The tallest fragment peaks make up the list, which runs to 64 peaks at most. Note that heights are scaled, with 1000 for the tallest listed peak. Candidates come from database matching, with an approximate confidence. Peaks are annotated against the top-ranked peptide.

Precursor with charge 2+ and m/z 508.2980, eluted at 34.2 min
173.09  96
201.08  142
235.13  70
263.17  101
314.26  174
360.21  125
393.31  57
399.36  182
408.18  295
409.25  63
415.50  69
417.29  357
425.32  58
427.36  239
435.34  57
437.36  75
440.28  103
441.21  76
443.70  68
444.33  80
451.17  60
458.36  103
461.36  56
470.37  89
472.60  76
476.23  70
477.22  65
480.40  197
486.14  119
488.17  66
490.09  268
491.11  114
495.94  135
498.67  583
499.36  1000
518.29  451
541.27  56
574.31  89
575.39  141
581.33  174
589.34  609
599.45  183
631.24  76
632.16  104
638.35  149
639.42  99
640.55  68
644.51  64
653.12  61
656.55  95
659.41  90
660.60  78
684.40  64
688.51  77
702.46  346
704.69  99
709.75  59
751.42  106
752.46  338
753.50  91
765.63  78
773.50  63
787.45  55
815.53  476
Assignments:
y4: 360.21
y5 +G: 417.29
y6 +T: 518.29
y7 +A: 589.34
y8 +L: 702.46
y9 +L: 815.53
b2 +TV: 201.08
b3 +L: 314.26
b4 +L: 427.36
b6 +AT: 599.45
b7 +G: 656.55
y8-H2O: 684.40
b5-H2O: 480.40
b6-H2O: 581.33
b7-H2O: 638.35
a2: 173.09
a4: 399.36
a5: 470.37
prec-H2O++: 499.36
Shortlist:
1) TVLLATGGAGR [confident, 99%]
Modifications: none; Calculated mass: 1014.5822 Da; Neutral mass: 1014.581 Da; Order taken from the database: T1-V2, G8-R11

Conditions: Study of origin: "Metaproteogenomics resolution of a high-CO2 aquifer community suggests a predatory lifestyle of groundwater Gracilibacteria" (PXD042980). Sample details: organism: groundwater microbial community; material: filtered groundwater biomass; setting: high-CO2 cold-water geyser groundwater; extract: SDS protein extract, in-gel tryptic digest. Proteolysis was carried out with trypsin. Measured on LTQ Orbitrap Elite (CID). MS2 resolution: low (0.5 m/z tolerance).